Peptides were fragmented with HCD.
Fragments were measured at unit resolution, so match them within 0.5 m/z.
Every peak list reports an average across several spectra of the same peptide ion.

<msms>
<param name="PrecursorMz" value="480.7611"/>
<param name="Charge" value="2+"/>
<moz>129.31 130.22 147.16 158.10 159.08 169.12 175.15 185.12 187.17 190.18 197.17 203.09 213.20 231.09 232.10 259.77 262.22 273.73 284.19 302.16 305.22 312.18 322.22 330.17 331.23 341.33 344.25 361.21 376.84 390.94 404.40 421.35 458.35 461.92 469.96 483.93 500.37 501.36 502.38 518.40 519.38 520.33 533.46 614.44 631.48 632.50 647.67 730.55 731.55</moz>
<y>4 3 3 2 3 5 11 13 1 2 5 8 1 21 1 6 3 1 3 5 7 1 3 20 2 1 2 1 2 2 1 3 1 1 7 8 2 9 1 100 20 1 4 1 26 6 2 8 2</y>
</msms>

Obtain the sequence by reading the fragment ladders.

The precursor ion at m/z 480.7611 carries charge 2+, so its neutral mass is 959.508 Da.

y ladder (C-terminus first), start = water + proton (19.018):
y1 175.15: +156.13 = R
y2 322.22: +147.07 = F
y3 421.35: +99.13 = V
y4 518.40: +97.05 = P
y5 631.48: +113.08 = L/I
y6 730.55: +99.07 = V
From the end of the y ladder to the whole peptide (MH+): 229.96 = a gap that may be D + D, or E + T, or M + V (this step gives no order)

In the b series, reading runs from the N-terminus and begins at a proton (1.007):
b2 231.09: +230.08 = a gap that may be D + D, or E + T, or M + V (this step gives no order)
b3 330.17: +99.08 = V

Putting the steps together: <230.08>VLPVFR. This is not a full sequence. Read L as L or I.

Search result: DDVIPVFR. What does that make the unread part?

DD weighs 230.054, for the gap of 230.08.
The peptide's calculated mass is 959.508 Da.

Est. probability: 0.99
Matched peaks: 175.15 y1 | 322.22 y2 | 421.35 y3 | 518.40 y4 | 259.77 y4²⁺ | 631.48 y5 | 730.55 y6 | 231.09 b2 | 330.17 b3 | 305.22 y2-NH3 | 500.37 y4-H2O | 501.36 y4-NH3 | 203.09 a2 | 302.16 a3 | 502.38 y4-NH3 13C | 519.38 y4 13C | 632.50 y5 13C | 731.55 y6 13C